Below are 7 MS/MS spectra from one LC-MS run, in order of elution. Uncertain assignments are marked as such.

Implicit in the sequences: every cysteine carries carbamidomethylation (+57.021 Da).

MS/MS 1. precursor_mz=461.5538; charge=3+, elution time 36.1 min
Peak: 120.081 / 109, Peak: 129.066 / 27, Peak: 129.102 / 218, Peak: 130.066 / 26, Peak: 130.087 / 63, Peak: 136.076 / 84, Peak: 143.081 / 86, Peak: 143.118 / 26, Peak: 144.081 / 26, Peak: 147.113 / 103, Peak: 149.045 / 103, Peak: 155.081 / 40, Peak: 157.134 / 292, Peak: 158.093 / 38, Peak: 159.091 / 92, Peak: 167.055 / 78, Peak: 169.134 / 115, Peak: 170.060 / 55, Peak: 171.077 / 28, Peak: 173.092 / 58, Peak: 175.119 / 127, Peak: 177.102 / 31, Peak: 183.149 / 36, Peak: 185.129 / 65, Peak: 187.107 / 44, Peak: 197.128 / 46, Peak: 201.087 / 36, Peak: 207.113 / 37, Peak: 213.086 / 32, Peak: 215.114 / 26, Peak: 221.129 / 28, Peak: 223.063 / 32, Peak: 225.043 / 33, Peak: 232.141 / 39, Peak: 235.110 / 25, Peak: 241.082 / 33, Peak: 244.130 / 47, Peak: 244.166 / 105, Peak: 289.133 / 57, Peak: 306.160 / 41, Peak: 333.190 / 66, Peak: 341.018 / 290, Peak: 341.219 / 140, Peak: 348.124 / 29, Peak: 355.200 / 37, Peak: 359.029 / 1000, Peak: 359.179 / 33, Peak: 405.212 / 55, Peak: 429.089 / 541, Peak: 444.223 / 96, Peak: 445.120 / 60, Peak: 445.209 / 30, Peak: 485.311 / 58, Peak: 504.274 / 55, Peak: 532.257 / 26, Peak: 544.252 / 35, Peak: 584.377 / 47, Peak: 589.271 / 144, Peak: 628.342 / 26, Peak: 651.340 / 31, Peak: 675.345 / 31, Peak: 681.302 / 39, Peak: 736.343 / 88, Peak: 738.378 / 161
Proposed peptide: AAAEM[+15.9949]LVHSYM[+15.9949]K
Certainty: fairly high, 90%
Formula: C59H95N15O19S2; Matched intensity: 11%; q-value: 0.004
Identified fragments:
129.102  y1-H2O
130.087  y1-NH3
136.076  Imm-Y
143.081  b2
147.113  y1
544.252  y4
681.302  y5

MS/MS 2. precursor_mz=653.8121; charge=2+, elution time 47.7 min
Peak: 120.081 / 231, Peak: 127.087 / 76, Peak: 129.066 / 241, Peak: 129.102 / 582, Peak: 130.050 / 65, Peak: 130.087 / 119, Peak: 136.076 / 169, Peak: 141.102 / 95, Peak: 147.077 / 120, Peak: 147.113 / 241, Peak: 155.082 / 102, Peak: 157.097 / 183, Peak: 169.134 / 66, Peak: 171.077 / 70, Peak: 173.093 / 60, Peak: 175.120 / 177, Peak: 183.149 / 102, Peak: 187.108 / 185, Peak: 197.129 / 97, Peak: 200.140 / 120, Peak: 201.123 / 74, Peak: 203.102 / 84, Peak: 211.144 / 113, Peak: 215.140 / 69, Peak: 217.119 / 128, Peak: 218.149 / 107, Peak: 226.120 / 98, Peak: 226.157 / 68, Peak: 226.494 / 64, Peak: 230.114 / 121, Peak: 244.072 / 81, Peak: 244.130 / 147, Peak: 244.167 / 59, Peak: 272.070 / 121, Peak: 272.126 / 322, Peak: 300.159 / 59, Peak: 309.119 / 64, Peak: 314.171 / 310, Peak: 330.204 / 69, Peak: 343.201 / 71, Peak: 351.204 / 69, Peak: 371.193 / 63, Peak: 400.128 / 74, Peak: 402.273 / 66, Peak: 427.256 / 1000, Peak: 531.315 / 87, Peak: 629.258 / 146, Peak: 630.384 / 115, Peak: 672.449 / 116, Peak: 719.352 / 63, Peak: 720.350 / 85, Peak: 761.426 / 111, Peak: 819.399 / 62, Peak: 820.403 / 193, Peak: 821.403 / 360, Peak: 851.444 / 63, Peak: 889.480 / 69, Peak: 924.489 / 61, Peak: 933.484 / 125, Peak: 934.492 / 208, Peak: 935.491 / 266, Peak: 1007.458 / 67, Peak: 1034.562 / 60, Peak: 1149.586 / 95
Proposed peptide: ECQQMVEALAK
Certainty: fairly high, 90%
Formula: C53H91N15O19S2; Matched intensity: 21%; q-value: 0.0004; Protein: Vacuolar protein sorting-associated protein 1 (VPS1, A0ABP0DSB1)
Identified fragments:
129.102  y1-H2O
130.087  y1-NH3
147.113  y1
200.140  y2-H2O
201.123  y2-NH3
218.149  y2
272.070  b2-H2O
400.128  b3-H2O
402.273  y4
531.315  y5
630.384  y6
761.426  y7
889.480  y8

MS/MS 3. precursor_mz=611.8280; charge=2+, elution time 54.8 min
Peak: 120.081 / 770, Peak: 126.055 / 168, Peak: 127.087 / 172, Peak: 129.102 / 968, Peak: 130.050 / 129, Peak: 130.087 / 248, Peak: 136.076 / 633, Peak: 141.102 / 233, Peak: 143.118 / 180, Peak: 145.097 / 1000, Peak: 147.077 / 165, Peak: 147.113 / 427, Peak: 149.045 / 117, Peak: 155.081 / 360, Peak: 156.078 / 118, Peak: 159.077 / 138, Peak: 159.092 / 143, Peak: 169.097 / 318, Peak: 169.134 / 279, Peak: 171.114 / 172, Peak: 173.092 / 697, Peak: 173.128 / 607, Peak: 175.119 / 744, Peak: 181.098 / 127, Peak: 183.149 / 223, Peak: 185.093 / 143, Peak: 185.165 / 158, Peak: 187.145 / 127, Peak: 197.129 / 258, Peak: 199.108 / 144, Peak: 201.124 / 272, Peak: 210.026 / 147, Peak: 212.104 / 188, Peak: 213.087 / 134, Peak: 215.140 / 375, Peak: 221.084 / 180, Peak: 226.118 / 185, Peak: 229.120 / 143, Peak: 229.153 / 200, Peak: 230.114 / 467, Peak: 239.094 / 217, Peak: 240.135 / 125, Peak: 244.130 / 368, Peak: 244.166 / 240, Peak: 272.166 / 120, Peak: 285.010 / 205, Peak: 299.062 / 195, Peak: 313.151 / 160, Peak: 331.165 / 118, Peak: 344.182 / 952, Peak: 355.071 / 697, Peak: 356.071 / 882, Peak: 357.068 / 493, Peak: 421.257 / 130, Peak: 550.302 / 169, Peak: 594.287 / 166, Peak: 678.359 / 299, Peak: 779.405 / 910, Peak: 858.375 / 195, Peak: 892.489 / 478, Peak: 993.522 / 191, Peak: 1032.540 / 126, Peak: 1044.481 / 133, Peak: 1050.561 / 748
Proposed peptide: TAGTLTQEFVR
Certainty: high, 99%
Formula: C53H87N15O18; Matched intensity: 36%; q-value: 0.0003
Identified fragments:
120.081  Imm-F
145.097  a2
155.081  b2-H2O
173.092  b2
175.119  y1
212.104  b3-H2O
230.114  b3
313.151  b4-H2O
331.165  b4
421.257  y3
550.302  y4
678.359  y5
779.405  y6
892.489  y7
1032.540  y9-H2O
1050.561  y9

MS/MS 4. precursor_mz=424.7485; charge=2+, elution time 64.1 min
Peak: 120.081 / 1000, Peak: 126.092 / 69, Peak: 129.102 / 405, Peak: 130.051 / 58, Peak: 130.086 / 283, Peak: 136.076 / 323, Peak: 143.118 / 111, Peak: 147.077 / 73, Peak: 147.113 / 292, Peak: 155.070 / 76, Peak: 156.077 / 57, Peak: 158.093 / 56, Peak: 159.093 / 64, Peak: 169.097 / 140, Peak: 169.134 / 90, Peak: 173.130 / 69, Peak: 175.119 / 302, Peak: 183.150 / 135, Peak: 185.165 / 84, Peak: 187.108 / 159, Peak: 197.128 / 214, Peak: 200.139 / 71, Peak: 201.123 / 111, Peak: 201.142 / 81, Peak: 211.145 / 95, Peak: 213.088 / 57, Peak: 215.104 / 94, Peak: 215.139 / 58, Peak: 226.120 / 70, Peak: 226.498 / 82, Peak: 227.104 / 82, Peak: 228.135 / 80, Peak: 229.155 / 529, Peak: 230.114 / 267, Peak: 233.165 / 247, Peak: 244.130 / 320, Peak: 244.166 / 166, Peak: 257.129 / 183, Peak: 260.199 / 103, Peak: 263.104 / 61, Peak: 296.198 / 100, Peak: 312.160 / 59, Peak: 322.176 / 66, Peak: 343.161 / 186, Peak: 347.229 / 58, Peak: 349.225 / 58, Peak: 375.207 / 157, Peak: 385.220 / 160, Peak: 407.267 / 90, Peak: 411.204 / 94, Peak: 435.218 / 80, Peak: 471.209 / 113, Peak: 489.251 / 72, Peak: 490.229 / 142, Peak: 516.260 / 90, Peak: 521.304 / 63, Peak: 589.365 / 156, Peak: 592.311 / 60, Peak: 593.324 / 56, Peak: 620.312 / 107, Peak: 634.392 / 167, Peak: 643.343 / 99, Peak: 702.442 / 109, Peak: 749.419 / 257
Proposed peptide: VDINFLK
Certainty: medium, 70%
Other candidates: VDLNFIK - very low, 30%
I/L variants: identical fragment masses.
Identified fragments under the best match:
120.081  Imm-F
129.102  y1-H2O
130.086  y1-NH3
147.113  y1
187.108  a2
215.104  b2
260.199  y2
343.161  internal DIN
375.207  y6++
407.267  y3
490.229  internal DINF
521.304  y4
634.392  y5
749.419  y6

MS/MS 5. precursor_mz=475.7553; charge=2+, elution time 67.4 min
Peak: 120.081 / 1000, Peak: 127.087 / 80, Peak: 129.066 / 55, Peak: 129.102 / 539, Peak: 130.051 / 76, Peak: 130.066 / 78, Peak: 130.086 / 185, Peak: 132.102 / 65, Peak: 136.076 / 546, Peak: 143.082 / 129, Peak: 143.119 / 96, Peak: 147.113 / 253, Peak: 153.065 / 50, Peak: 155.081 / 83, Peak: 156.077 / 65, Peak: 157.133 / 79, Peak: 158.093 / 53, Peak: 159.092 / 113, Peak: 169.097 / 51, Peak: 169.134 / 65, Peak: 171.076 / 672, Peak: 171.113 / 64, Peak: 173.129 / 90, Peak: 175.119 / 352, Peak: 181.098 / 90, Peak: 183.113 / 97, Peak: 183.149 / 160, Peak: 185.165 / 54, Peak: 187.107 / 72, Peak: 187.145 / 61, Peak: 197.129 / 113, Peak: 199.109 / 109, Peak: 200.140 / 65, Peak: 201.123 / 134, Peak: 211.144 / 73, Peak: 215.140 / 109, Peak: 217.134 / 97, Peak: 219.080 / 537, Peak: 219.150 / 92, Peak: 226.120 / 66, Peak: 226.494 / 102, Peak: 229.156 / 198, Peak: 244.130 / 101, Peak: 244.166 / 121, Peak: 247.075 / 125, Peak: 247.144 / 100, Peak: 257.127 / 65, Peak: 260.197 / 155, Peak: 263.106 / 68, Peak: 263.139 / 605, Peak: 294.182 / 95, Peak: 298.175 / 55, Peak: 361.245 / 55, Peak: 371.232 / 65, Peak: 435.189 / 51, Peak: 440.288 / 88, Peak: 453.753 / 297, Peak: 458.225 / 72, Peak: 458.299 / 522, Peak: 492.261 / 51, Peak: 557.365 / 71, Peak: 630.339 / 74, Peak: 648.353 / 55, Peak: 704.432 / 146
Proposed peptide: DMFVPTLK
Certainty: high, 99%
Formula: C44H71N9O12S; Matched intensity: 37%; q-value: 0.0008
Identified fragments:
120.081  Imm-F
129.102  y1-H2O
130.086  y1-NH3
147.113  y1
219.080  a2
247.075  b2
260.197  y2
298.175  internal VPT
361.245  y3
440.288  y4-H2O
458.299  y4
557.365  y5
704.432  y6

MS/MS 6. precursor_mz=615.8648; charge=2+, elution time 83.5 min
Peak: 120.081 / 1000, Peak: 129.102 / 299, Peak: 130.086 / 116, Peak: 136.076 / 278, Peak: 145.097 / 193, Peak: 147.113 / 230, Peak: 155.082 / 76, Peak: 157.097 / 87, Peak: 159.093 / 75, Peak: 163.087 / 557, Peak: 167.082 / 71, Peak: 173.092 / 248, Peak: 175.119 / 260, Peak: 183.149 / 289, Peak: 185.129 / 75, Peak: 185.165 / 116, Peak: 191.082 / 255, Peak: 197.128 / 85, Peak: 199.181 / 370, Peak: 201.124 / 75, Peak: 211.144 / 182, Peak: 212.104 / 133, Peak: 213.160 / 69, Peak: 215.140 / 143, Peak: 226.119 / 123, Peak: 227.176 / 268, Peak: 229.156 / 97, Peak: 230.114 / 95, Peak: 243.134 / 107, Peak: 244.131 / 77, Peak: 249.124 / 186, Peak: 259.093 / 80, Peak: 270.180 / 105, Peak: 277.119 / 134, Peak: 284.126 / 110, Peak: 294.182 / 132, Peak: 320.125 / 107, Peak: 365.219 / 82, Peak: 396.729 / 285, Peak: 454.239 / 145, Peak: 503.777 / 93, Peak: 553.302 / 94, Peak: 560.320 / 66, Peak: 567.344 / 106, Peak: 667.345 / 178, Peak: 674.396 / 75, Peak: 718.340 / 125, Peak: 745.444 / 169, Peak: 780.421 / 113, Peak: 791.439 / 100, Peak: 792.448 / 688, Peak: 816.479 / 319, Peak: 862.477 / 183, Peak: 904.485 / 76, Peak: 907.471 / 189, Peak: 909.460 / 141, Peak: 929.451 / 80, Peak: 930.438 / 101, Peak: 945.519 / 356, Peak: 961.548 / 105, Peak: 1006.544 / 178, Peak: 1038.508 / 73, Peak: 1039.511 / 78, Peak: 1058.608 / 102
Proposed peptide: GVIVANEILFR
Certainty: high, 98%
Formula: C57H95N15O15; Matched intensity: 19%; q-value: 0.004
Identified fragments:
120.081  Imm-F
129.102  a2
157.097  b2
175.119  y1
270.180  b3
791.439  y6
862.477  y7
961.548  y8
Another precursor seems to contribute: TAIEAACLLLR (2+), giving b2 173.092, y5 674.396, y7 816.479, y8 945.519, y9 1058.608

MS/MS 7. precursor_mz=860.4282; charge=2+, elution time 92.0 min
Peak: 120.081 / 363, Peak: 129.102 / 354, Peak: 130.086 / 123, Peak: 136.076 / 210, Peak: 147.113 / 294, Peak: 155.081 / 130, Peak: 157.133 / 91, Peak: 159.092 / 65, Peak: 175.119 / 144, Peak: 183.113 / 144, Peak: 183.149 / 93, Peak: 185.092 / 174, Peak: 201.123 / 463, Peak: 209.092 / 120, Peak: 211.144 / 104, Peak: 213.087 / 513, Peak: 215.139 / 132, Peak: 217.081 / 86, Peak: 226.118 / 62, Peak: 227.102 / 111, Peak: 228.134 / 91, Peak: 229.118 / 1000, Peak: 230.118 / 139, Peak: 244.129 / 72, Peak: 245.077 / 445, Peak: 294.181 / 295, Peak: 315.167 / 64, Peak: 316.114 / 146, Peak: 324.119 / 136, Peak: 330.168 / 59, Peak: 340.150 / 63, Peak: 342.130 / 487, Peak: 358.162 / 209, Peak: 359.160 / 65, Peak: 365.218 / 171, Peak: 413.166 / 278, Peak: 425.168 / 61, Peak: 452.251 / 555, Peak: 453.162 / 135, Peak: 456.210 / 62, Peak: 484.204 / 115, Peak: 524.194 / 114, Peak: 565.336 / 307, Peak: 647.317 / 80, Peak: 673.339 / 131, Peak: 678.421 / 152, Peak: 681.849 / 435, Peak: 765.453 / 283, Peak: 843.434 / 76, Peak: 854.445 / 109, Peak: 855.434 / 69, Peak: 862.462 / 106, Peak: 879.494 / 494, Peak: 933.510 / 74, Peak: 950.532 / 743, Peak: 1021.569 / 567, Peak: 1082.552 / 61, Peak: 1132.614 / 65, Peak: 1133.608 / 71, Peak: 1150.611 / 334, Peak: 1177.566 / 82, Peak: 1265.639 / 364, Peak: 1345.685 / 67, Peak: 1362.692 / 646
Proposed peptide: LDEPDEAANTLVSAFK
Certainty: high, 98%
Formula: C75H118N18O28; Matched intensity: 78%; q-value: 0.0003
Identified fragments:
120.081  Imm-F
129.102  y1-H2O
130.086  y1-NH3
147.113  y1
185.092  internal PD-CO
201.123  a2
209.092  internal EP-H2O
213.087  internal PD
215.139  internal TL
217.081  internal DE-CO
227.102  internal EP
229.118  b2
245.077  internal DE
294.181  y2
316.114  internal DEA
324.119  internal DEP-H2O
330.168  a3
340.150  b3-H2O
342.130  internal DEP
358.162  b3
365.218  y3
413.166  internal PDEA
452.251  y4
484.204  internal PDEAA
673.339  y13-NH3++
681.849  y13++
765.453  y7
862.462  y8-NH3
879.494  y8
933.510  y9-NH3
950.532  y9
1021.569  y10
1150.611  y11
1265.639  y12
1362.692  y13

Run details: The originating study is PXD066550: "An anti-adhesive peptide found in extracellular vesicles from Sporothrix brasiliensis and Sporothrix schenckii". The analysed material came from Sporothrix sp. Digestion of the proteins employed trypsin. Instrument: Orbitrap Exploris 480 (fragmentation by HCD).